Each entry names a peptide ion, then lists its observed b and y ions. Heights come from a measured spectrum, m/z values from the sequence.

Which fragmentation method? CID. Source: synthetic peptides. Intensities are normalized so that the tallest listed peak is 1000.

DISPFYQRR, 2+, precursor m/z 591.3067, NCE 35
433.735: 70 <y6^2+>,
477.251: 80 <y7^2+>,
533.793: 1000 <y8^2+>,
560.271: 10 <b5>,
1007.495: 20 <b8>

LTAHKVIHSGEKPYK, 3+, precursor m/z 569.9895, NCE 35
215.139: 81 <b2>,
268.166: 81 <y4^2+>,
310.176: 27 <y2>,
404.714: 135 <y7^2+>,
407.229: 135 <y3>,
423.235: 81 <b4>,
450.774: 676 <b8^2+>,
473.243: 243 <y8^2+>,
494.290: 270 <b9^2+>,
522.801: 81 <b10^2+>,
529.785: 459 <y9^2+>,
535.324: 406 <y4>,
551.330: 108 <b5>,
579.319: 81 <y10^2+>,
587.322: 108 <b11^2+>,
643.367: 351 <y11^2+>,
650.398: 81 <b6>,
651.370: 216 <b12^2+>,
664.366: 27 <y5>,
699.896: 27 <b13^2+>,
711.896: 514 <y12^2+>,
721.388: 216 <y6>,
747.415: 1000 <y13^2+>,
763.482: 162 <b7>,
781.428: 729 <b14^2+>,
797.939: 243 <y14^2+>,
808.420: 541 <y7>,
900.541: 54 <b8>,
945.479: 54 <y8>,
1157.631: 27 <y10>

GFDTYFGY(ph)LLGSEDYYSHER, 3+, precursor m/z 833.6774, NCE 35
320.124: 20 <b3>,
421.172: 40 <b4>,
528.253: 10 <y4>,
549.728: 20 <y8^2+>,
584.235: 70 <b5>,
593.244: 30 <y9^2+>,
621.755: 150 <y10^2+>,
678.297: 50 <y11^2+>,
691.316: 20 <y5>,
731.304: 50 <b6>,
734.839: 50 <y12^2+>,
788.325: 30 <b7>,
854.379: 10 <y6>,
856.354: 40 <y13^2+>,
884.864: 440 <y14^2+>,
958.399: 1000 <y15^2+>,
969.406: 10 <y7>,
1031.355: 20 <b8>,
1039.930: 370 <y16^2+>,
1090.454: 210 <y17^2+>,
1098.449: 10 <y8>,
1147.968: 300 <y18^2+>,
1257.523: 30 <b10>

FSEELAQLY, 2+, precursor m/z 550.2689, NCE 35
182.081: 410 <y1>,
235.108: 10 <b2>,
295.165: 440 <y2>,
364.150: 30 <b3>,
423.224: 870 <y3>,
493.193: 150 <b4>,
494.261: 710 <y4>,
606.277: 580 <b5>,
607.345: 250 <y5>,
677.314: 1000 <b6>,
736.388: 20 <y6>,
805.373: 560 <b7>,
918.457: 780 <b8>,
952.462: 10 <y8>

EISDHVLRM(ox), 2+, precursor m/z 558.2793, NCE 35
166.053: 92 <y1>,
243.134: 23 <b2>,
322.154: 207 <y2>,
336.187: 207 <y5^2+>,
341.164: 34 <b6^2+>,
393.700: 69 <y6^2+>,
397.706: 34 <b7^2+>,
435.238: 299 <y3>,
437.216: 368 <y7^2+>,
445.193: 34 <b4>,
475.756: 1000 <b8^2+>,
534.307: 218 <y4>,
582.252: 57 <b5>,
671.366: 149 <y5>,
681.320: 115 <b6>,
786.393: 57 <y6>,
794.404: 80 <b7>,
873.425: 218 <y7>,
950.505: 253 <b8>

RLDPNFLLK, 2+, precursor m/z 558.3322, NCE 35
260.197: 110 <y2>,
260.678: 20 <y4^2+>,
270.192: 30 <b2>,
372.195: 70 <b6^2+>,
373.281: 40 <y3>,
385.219: 1000 <b3>,
428.737: 30 <b7^2+>,
485.279: 20 <b8^2+>,
520.349: 40 <y4>,
596.315: 150 <b5>,
731.445: 830 <y6>,
743.383: 290 <b6>,
846.472: 10 <y7>,
856.468: 400 <b7>,
959.556: 20 <y8>,
969.552: 310 <b8>

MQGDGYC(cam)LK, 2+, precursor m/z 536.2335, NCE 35
260.197: 220 <y2>,
317.128: 20 <b3>,
420.228: 40 <y3>,
432.155: 60 <b4>,
470.713: 120 <y8^2+>,
583.291: 20 <y4>,
640.312: 110 <y5>,
755.339: 50 <y6>,
812.361: 1000 <y7>,
925.354: 20 <b8>,
940.419: 80 <y8>

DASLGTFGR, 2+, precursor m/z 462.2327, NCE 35
175.119: 123 <y1>,
187.071: 62 <b2>,
232.140: 31 <y2>,
274.103: 92 <b3>,
369.201: 600 <y7^2+>,
379.209: 92 <y3>,
387.187: 261 <b4>,
404.719: 46 <y8^2+>,
444.209: 446 <b5>,
480.257: 123 <y4>,
537.278: 1000 <y5>,
545.257: 62 <b6>,
650.362: 123 <y6>,
692.325: 31 <b7>,
737.394: 108 <y7>,
749.346: 15 <b8>

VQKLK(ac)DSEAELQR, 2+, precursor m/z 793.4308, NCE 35
228.134: 30 <b2>,
303.178: 40 <y2>,
356.229: 50 <b3>,
416.262: 150 <y3>,
416.712: 40 <y7^2+>,
469.313: 200 <b4>,
545.304: 130 <y4>,
616.341: 220 <y5>,
639.419: 200 <b5>,
679.867: 1000 <y11^2+>,
743.897: 80 <y12^2+>,
745.384: 80 <y6>,
754.446: 440 <b6>,
832.416: 710 <y7>,
841.478: 20 <b7>,
947.443: 590 <y8>,
970.520: 90 <b8>,
1041.557: 70 <b9>,
1117.548: 730 <y9>,
1170.600: 110 <b10>,
1230.632: 570 <y10>,
1283.684: 60 <b11>,
1358.727: 210 <y11>,
1411.743: 70 <b12>